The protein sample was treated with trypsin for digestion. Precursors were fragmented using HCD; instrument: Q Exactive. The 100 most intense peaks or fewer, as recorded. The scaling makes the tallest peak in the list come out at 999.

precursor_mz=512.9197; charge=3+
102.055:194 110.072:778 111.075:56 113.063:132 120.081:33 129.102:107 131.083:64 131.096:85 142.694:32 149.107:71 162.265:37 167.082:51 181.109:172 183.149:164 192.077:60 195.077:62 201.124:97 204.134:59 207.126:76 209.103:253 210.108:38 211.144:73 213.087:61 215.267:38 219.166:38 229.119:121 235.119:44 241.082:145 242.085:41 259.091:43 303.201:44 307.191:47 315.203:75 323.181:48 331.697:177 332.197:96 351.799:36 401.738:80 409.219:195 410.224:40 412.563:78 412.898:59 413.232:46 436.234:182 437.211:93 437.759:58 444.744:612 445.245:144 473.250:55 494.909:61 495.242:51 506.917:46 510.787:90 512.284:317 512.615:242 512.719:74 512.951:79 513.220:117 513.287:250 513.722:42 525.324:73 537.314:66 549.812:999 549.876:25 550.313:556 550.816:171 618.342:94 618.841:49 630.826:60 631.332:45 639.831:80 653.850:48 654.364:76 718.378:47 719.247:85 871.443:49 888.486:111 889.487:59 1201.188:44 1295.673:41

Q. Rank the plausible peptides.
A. EEEEFAHKPHVGK [0.99]

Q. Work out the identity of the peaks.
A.
| m/z | ion |
|---|---|
| 102.055 | a1 |
| 110.072 | immonium H |
| 111.075 | immonium H 13C |
| 120.081 | immonium F |
| 129.102 | y1-H2O |
| 204.134 | y2 |
| 241.082 | b2-H2O |
| 242.085 | b2-H2O 13C |
| 259.091 | b2 |
| 303.201 | y3 |
| 401.738 | y7²⁺ |
| 506.917 | p-H2O³⁺ |
| 510.787 | y9²⁺ |
| 537.314 | y5 |
| 630.826 | y11-H2O²⁺ |
| 631.332 | y11-H2O²⁺ 13C |
| 639.831 | y11²⁺ |

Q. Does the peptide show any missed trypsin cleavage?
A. No site was missed.

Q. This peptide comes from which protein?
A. 30S ribosomal protein S3, chloroplastic (LOC112286820, A9RUL6), residues 215 to 227 (other genes whose proteins hold it: 1).

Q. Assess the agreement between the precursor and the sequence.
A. Theoretical m/z 512.9196; mass error +0.3 ppm.